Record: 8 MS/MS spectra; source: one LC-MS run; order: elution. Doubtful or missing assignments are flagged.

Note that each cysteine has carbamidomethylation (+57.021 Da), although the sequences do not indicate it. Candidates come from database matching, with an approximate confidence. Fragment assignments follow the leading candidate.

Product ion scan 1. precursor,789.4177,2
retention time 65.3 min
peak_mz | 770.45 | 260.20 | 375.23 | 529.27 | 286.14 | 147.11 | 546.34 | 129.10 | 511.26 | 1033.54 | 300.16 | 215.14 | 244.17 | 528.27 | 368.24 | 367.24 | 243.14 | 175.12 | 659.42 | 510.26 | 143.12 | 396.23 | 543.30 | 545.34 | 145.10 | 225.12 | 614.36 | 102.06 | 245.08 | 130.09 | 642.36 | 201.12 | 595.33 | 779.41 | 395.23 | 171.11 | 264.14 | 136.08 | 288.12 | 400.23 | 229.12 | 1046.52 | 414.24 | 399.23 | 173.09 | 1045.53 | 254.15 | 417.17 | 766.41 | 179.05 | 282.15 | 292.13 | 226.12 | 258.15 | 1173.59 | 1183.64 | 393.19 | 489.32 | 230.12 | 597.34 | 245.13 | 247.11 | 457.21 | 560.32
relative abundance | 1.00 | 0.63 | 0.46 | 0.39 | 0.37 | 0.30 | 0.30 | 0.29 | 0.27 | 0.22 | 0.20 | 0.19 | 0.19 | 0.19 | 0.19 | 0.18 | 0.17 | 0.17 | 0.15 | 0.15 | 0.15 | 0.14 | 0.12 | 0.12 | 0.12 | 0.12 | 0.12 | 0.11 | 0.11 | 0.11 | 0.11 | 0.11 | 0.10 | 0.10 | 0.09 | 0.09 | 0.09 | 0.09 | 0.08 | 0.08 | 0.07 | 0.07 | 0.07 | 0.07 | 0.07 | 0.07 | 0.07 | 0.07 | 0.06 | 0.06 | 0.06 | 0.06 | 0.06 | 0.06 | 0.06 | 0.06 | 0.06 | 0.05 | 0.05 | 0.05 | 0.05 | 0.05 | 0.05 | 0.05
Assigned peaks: 175.12 is y1 +R; 393.19 is y3 +MS; 1033.54 is y9; 595.33 is y10++ +R; 258.15 is b3 +SGI; 543.30 is b5 +ER; 1183.64 is b11; 245.13 is y2-NH3; 779.41 is precursor-H2O++; 102.06 is immonium E
Possible peptides: {"SGIERPEITTVMSR picked at isotope +2": 0.75}

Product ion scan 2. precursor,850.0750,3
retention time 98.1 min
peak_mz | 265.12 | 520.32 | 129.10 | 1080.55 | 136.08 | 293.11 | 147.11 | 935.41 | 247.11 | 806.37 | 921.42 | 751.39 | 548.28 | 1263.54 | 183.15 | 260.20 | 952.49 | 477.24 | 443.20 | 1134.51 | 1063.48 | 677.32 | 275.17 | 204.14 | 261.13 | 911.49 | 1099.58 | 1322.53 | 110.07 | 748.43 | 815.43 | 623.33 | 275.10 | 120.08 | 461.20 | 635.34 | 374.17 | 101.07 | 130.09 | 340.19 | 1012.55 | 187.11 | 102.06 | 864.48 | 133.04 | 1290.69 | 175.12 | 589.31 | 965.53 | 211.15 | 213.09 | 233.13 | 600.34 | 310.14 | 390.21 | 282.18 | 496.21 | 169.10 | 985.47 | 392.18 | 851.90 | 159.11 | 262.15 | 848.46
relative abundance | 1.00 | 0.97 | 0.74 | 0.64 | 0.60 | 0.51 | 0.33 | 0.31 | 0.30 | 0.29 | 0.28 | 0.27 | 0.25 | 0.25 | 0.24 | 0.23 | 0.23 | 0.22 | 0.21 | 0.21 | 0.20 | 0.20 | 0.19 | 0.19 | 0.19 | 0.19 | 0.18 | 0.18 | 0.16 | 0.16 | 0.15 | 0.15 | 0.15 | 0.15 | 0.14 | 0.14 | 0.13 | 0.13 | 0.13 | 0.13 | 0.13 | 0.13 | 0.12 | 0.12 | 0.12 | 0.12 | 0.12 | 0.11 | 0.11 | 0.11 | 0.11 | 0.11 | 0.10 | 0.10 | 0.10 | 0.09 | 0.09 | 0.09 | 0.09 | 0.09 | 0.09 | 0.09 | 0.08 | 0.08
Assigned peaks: 147.11 is y1 +K; 260.20 is y2 +I; 520.32 is y4 +PY; 635.34 is y5 +D; 748.43 is y6 +L; 911.49 is y7 +Y; 1012.55 is y8 +T; 1099.58 is y9 +S; 921.42 is y16++; 985.47 is y17++ +K; 293.11 is b2 +EY; 392.18 is b3 +V; 129.10 is y1-H2O; 130.09 is y1-NH3; 275.10 is b2-H2O; 374.17 is b3-H2O; 461.20 is b4-H2O; 102.06 is a1; 265.12 is a2; 159.11 is int VS-CO; 169.10 is int VS-H2O; 187.11 is int VS; 213.09 is int PN(+0.98); 233.13 is int PY-CO; 261.13 is int PY; 310.14 is int PPN(+0.98); 496.21 is int PPN(+0.98)GE; 133.04 is immonium C(cam); 136.08 is immonium Y
Possible peptides: {"EYVSVKPPN(+0.98)GESCSTYLDPYIK picked at isotope +1": 0.90}
Calculated mass: 2546.1887 Da
Share of listed intensity explained: 53%

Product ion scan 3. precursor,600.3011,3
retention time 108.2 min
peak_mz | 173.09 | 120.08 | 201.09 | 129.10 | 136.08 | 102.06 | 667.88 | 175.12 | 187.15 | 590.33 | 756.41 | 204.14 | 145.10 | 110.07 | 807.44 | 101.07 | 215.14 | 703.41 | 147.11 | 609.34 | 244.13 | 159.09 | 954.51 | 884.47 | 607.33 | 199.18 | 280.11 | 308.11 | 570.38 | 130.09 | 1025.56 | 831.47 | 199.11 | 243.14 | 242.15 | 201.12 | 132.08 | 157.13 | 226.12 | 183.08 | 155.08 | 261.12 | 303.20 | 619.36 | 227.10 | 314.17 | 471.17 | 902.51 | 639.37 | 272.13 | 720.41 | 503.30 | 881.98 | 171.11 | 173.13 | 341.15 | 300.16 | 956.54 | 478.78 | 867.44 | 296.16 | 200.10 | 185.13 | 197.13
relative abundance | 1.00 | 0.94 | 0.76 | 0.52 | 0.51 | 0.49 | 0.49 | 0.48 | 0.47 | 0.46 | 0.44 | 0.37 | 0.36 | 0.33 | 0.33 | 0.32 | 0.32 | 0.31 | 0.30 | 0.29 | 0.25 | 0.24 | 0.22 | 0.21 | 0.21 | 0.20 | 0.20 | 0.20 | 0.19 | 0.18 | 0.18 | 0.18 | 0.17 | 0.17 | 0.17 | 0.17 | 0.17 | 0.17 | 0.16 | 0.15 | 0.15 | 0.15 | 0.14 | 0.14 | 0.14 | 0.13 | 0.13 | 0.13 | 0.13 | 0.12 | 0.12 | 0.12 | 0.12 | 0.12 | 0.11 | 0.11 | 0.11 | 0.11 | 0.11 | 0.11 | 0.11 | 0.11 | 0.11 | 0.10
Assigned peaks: 147.11 is y1 +K; 204.14 is y2 +G; 303.20 is y3 +V; 956.54 is y9; 478.78 is y9++; 308.11 is b2 +CF; 471.17 is b3 +Y; 129.10 is y1-H2O; 130.09 is y1-NH3; 280.11 is a2; 102.06 is immonium E; 120.08 is immonium F; 136.08 is immonium Y
Possible peptides: {"CFYEELPENTLVVGK picked at isotope +1": 0.80}

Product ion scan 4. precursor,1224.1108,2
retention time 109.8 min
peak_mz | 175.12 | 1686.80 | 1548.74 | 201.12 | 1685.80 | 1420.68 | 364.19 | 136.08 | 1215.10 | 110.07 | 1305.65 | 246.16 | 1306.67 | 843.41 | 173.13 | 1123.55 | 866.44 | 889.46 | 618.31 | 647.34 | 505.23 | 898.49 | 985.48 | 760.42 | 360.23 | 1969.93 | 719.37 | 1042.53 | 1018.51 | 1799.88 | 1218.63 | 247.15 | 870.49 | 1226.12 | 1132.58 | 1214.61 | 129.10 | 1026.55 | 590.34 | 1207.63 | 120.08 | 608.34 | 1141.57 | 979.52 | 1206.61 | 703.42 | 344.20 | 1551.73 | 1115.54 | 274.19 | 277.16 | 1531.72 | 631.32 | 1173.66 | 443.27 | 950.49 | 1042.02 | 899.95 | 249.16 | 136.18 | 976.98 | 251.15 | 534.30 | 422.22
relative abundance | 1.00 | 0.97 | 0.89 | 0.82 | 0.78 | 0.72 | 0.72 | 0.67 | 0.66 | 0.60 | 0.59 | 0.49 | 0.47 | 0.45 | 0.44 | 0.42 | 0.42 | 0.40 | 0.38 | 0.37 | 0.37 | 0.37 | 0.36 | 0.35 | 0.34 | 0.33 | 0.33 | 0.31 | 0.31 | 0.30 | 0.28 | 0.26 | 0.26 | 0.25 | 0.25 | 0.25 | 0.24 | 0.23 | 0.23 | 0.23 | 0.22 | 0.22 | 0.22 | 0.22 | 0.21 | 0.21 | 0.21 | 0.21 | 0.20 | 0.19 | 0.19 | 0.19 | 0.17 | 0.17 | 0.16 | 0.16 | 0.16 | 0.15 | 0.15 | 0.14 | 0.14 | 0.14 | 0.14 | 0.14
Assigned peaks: 175.12 is y1 +R; 274.19 is y2 +V; 647.34 is y5 +CNV; 760.42 is y6 +I; 889.46 is y7 +E; 1018.51 is y8 +E; 1218.63 is y10 +SI; 1305.65 is y11 +S; 1420.68 is y12 +D; 1548.74 is y13 +Q; 1685.80 is y14 +H; 843.41 is y14++; 899.95 is y15++ +L; 1969.93 is y17 +GN; 985.48 is y17++; 1042.02 is y18++ +L; 1123.55 is y19++ +Y; 201.12 is b2 +TV; 364.19 is b3 +Y; 534.30 is b5 +LG; 898.49 is b8 +NLH; 1026.55 is b9 +Q; 1141.57 is b10 +D; 1686.80 is b15; 1799.88 is b16 +I; 1531.72 is y13-NH3; 976.98 is y17-NH3++; 631.32 is b6-NH3; 173.13 is a2; 870.49 is a8; 1214.61 is precursor-H2O++; 1215.10 is precursor-NH3++; 249.16 is int YL-CO; 251.15 is int LH; 277.16 is int YL; 422.22 is int GNLH; 110.07 is immonium H; 136.08 is immonium Y; 1042.53 is y18++ isotope
Possible peptides: {"TVYLGNLHQDSSIEEICNVVR picked at isotope +1": 0.99}
Calculated mass: 2445.1958 Da
Share of listed intensity explained: 71%

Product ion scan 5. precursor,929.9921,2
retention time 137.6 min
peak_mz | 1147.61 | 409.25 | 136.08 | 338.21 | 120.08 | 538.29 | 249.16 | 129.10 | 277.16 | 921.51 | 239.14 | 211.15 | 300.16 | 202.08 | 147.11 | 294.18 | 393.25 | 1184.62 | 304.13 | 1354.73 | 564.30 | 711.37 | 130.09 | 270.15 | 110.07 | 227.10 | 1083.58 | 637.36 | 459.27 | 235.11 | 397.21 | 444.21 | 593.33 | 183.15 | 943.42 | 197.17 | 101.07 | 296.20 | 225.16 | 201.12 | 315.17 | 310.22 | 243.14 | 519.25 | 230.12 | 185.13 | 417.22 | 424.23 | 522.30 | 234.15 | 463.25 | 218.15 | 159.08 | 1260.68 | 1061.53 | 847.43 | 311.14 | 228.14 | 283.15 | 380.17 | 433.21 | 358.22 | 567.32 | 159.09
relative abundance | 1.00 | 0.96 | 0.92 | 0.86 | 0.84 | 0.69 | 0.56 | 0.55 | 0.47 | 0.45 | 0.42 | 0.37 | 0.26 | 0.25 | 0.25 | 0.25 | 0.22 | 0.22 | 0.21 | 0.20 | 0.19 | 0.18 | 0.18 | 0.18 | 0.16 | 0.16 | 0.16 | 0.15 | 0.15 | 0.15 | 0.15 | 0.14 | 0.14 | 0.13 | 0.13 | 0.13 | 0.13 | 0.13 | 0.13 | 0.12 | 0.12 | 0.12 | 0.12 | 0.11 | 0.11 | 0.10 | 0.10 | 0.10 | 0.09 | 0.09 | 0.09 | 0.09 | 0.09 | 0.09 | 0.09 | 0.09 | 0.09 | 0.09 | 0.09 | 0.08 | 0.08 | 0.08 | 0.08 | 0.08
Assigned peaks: 147.11 is y1 +K; 234.15 is y2 +S; 463.25 is y5 +SAA; 564.30 is y6 +T; 921.51 is y9 +PLF; 1260.68 is y12 +LPE; 277.16 is b2 +LY; 424.23 is b3 +F; 711.37 is b6 +SSL; 1147.61 is b10; 129.10 is y1-H2O; 130.09 is y1-NH3; 358.22 is y4-H2O; 249.16 is a2; 230.12 is int SAA; 459.27 is int PLFT; 120.08 is immonium F; 136.08 is immonium Y
Possible peptides: {"LYFSSLPEPLFTSAASK picked at isotope +1": 0.99}
Calculated mass: 1856.9560 Da
Share of listed intensity explained: 41%

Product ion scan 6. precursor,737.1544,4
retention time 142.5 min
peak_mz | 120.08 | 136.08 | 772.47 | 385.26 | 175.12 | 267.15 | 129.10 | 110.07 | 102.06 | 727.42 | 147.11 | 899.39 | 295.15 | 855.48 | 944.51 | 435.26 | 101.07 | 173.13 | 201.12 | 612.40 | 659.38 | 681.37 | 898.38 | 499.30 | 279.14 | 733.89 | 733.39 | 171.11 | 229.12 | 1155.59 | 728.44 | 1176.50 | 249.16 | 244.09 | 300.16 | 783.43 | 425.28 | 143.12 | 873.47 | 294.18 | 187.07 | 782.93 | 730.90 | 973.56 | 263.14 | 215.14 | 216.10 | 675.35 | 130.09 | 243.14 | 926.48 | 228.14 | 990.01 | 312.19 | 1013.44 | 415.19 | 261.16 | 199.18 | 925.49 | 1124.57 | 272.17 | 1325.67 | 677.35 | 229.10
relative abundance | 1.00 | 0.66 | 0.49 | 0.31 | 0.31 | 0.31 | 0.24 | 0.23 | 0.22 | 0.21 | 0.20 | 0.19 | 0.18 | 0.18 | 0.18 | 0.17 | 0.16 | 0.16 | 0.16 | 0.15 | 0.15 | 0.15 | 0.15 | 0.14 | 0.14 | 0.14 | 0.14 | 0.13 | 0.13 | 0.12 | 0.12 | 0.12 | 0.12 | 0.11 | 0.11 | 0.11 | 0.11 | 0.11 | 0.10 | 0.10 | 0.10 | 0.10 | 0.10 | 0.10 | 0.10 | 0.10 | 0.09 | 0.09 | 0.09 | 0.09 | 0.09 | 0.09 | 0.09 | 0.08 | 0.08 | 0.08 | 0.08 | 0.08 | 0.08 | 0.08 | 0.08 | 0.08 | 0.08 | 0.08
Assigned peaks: 175.12 is y1 +R; 385.26 is y3 +PL; 499.30 is y4 +N; 612.40 is y5 +L; 727.42 is y6 +D; 855.48 is y7 +Q; 1155.59 is y10 +GNE; 1325.67 is y12 +GL; 990.01 is y19++; 312.19 is b3 +IPT; 425.28 is b4 +L; 772.47 is b7 +LYA; 294.18 is b3-H2O; 228.14 is int GLG; 659.38 is int PTLLYA; 101.07 is immonium Q; 102.06 is immonium E; 136.08 is immonium Y
Possible peptides: {"IPTLLYAPPPPSASTIGLGNEQDLNPLR picked at isotope +1": 0.90}
Calculated mass: 2943.5706 Da
Share of listed intensity explained: 36%

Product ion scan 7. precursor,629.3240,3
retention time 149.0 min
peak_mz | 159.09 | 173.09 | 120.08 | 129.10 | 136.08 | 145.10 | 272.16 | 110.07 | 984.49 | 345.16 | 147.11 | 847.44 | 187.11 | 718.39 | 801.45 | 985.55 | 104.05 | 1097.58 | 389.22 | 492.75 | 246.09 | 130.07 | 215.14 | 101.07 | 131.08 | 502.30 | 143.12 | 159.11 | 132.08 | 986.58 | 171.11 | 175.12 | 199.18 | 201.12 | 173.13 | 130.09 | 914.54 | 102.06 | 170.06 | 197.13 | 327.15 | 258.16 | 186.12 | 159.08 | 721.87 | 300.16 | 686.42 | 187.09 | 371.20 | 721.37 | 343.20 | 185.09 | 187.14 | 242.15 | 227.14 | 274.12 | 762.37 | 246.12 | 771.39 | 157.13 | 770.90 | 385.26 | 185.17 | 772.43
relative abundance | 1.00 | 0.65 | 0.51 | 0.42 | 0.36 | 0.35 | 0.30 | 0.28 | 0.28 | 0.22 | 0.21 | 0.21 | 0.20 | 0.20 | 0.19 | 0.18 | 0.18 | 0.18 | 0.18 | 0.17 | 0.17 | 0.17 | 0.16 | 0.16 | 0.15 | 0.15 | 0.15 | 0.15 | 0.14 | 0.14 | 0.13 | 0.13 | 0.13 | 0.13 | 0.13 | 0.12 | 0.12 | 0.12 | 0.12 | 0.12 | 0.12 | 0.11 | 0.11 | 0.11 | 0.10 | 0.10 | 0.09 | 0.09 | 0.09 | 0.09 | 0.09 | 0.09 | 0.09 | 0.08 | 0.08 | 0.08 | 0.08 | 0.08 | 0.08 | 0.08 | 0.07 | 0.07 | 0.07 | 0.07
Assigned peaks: 175.12 is y1 +R; 385.26 is y3 +LP; 718.39 is y6 +GFE; 847.44 is y7 +E; 984.49 is y8 +H; 492.75 is y8++; 1097.58 is y9 +L; 721.37 is y12++ +MNV; 770.90 is y13++ +V; 159.08 is b2 +AS; 345.16 is b3 +W; 327.15 is b3-H2O; 131.08 is a2; 102.06 is immonium E; 104.05 is immonium M; 110.07 is immonium H; 120.08 is immonium F; 159.09 is immonium W; 721.87 is y12++ isotope
Possible peptides: {"ASWVMNVLHEGFELPR picked at isotope +1": 0.99}
Calculated mass: 1883.9352 Da
Share of listed intensity explained: 37%

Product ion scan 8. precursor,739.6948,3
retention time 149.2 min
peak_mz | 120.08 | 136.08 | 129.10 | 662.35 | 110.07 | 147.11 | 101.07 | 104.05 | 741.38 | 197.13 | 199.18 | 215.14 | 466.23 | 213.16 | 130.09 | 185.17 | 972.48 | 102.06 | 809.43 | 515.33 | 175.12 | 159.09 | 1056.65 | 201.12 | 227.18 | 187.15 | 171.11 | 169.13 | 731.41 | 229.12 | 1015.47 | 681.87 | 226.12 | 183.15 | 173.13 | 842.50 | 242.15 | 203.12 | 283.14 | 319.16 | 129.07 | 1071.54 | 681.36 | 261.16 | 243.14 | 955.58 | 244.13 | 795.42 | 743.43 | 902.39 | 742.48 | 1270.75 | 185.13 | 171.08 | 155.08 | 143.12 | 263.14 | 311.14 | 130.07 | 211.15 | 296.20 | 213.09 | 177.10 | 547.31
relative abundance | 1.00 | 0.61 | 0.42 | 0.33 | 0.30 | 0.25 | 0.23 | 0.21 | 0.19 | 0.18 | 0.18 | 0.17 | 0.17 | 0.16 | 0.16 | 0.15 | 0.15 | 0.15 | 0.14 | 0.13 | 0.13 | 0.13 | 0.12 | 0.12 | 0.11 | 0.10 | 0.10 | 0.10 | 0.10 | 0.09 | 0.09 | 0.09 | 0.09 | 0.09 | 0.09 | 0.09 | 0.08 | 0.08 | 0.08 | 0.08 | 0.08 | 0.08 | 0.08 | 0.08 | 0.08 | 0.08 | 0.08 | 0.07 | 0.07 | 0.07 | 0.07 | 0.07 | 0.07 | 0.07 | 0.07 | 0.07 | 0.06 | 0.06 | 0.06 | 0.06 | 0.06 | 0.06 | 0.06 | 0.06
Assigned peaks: 147.11 is y1 +K; 319.16 is y3 +GD; 466.23 is y4 +F; 662.35 is y6 +PV; 809.43 is y7 +F; 972.48 is y8 +Y; 1071.54 is y9 +V; 902.39 is b9; 1015.47 is b10 +I; 129.10 is y1-H2O; 130.09 is y1-NH3; 244.13 is y2-H2O; 104.05 is immonium M; 120.08 is immonium F; 136.08 is immonium Y
Possible peptides: {"ANKDDSVN(+0.98)GIMVYFPVFGDK": 0.75, "AN(+0.98)KDDSVNGIMVYFPVFGDK": 0.15}

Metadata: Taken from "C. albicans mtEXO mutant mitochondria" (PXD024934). Organism of origin: Candida albicans. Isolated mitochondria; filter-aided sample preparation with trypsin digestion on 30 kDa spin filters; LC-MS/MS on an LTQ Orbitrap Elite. Sample conditions: material: isolated mitochondria; extract: FASP trypsin digest. The peptides come from proteins digested with trypsin. Measured on LTQ Orbitrap Elite (HCD).